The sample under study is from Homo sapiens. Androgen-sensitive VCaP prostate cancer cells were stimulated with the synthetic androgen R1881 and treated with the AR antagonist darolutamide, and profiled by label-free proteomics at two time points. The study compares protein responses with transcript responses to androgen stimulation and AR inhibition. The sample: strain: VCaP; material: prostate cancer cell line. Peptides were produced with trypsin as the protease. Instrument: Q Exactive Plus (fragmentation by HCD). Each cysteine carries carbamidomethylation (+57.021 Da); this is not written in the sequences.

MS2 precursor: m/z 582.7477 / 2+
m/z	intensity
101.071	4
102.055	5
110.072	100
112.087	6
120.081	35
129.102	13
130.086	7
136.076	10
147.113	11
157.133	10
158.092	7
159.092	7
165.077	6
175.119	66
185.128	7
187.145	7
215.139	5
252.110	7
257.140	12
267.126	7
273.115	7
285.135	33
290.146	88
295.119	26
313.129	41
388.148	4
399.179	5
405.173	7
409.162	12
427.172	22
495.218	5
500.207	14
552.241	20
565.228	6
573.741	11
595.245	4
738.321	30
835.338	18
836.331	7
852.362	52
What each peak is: 110.072 is Imm-H, 112.087 is Imm-R-NH3, 120.081 is Imm-F, 158.092 is y(1)-NH3, 159.092 is Imm-W, 175.119 is y(1), 252.110 is internal HN, 285.135 is a(2), 290.146 is y(2), 295.119 is b(2)-H2O, 313.129 is b(2), 388.148 is y(3)-NH3, 399.179 is a(3), 405.173 is y(3), 409.162 is b(3)-H2O, 427.172 is b(3), 495.218 is y(7)²⁺, 552.241 is y(4), 573.741 is precursor-H2O²⁺, 595.245 is b(4)-H2O, 738.321 is y(5), 835.338 is y(6)-NH3, 852.362 is y(6)
Best candidate: (fo)-FHNWFDDR
Posterior probability: 85%
PTMs: formylation on the N-terminus
Chemical formula: C54H65N15O15
Monoisotopic mass: 1163.4785 Da
Bond coverage: 7 of 7
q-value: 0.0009
From protein: Dolichyl-diphosphooligosaccharide--protein glycosyltransferase subunit STT3A (STT3A, P46977)
Protein positions: 68-75
Species: Homo sapiens
Measured neutral mass: 1163.481 Da
Order not fixed by the main ion series: none